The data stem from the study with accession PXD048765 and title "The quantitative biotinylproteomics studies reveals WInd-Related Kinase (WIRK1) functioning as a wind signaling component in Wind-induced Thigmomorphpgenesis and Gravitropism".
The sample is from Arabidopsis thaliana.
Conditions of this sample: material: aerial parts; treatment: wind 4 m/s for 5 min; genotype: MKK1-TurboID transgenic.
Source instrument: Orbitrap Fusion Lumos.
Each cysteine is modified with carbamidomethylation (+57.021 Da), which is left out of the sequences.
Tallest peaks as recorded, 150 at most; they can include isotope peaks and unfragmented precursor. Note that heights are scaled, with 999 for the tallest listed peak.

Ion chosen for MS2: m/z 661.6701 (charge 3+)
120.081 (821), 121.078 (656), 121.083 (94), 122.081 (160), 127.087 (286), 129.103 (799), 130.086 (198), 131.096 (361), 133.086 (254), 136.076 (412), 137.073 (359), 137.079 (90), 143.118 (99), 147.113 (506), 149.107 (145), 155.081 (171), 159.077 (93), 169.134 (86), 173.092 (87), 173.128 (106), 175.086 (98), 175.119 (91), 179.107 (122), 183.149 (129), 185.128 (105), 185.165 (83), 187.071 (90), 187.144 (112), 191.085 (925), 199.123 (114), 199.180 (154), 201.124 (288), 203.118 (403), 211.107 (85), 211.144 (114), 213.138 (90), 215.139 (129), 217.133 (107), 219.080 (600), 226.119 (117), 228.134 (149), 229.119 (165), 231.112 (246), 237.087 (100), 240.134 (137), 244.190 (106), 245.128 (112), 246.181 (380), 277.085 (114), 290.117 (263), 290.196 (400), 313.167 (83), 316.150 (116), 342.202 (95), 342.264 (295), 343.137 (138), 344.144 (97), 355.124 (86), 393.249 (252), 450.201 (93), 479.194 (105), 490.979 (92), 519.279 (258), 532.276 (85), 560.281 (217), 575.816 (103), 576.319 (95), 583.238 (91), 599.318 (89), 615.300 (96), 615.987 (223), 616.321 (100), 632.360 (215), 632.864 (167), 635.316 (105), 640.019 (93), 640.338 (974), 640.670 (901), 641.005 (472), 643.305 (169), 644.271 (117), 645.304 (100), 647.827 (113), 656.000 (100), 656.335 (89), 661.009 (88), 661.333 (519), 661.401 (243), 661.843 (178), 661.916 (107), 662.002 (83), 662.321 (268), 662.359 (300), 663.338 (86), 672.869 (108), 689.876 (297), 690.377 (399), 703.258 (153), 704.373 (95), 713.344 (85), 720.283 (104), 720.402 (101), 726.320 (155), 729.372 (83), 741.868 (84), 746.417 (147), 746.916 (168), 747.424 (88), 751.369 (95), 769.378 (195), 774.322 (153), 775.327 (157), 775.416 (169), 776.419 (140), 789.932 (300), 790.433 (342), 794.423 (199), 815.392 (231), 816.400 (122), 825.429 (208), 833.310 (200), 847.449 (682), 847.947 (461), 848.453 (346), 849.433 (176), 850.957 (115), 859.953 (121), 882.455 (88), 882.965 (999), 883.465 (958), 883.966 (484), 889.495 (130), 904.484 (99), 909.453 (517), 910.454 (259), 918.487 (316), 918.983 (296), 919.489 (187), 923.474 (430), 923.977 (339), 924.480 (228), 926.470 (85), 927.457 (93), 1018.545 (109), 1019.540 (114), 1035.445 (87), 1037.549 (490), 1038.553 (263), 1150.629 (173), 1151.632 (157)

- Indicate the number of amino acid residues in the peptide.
  The peptide is 17 residues long.

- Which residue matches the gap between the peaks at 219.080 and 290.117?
  With a residue mass of 71.037, alanine (A) matches the gap of 71.037.

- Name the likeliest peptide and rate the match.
  M(ox)AADSLDLLKDCQLFVK
Confidence: near certain

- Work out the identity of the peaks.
  882.965 (y15^2+); 640.338 (precursor-CH4SO^3+); 883.465 (y15^2+ iso1); 191.085 (a2); 640.670 (precursor-CH4SO^3+ iso1); 120.081 (F immonium); 129.103 (y1-H2O); 847.449 (y14^2+); 219.080 (b2); 909.453 (y7); 147.113 (y1); 1037.549 (y8); 883.966 (y15^2+ iso2); 641.005 (precursor-CH4SO^3+ iso2); 847.947 (y14^2+ iso1); 690.377 (y11^2+ iso1); 246.181 (y2); 848.453 (y14^2+ iso2); 790.433 (y13^2+ iso1); 918.487 (y16^2+); 789.932 (y13^2+); 689.876 (y11^2+); 918.983 (y16^2+ iso1); 290.117 (b3); 1038.553 (y8 iso1); 910.454 (y7 iso1); 519.279 (y8^2+); 393.249 (y3); 632.360 (y10^2+); 794.423 (y6); 130.086 (y1-NH3); 769.378 (b8-CH4SO); 919.489 (y16^2+ iso2); 1150.629 (y9); 155.081 (b2-CH4SO); 746.916 (y12^2+ iso1); 632.864 (y10^2+ iso1); 1151.632 (y9 iso1); 746.417 (y12^2+); 226.119 (b3-CH4SO); 316.150 (int DSL); 1019.540 (y8-H2O); 720.283 (b7); 575.816 (y9^2+); 656.000 (precursor-NH3^3+); 576.319 (y9^2+ iso1); 342.202 (int LDL); 121.083 (F immonium iso1); 656.335 (precursor-NH3^3+ iso1); 747.424 (y12^2+ iso2); 882.455 (b9-CH4SO)

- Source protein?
  ATP phosphoribosyltransferase 2, chloroplastic (HISN1B, Q8GSJ1), residues 90 to 106.

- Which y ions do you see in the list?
  y1, y2, y3, y6, y7, y8, y9, y10, y11, y12, y13, y14, y15 and y16.

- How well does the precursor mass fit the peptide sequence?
  The error is +1.6 ppm, given a calculated m/z of 661.6690.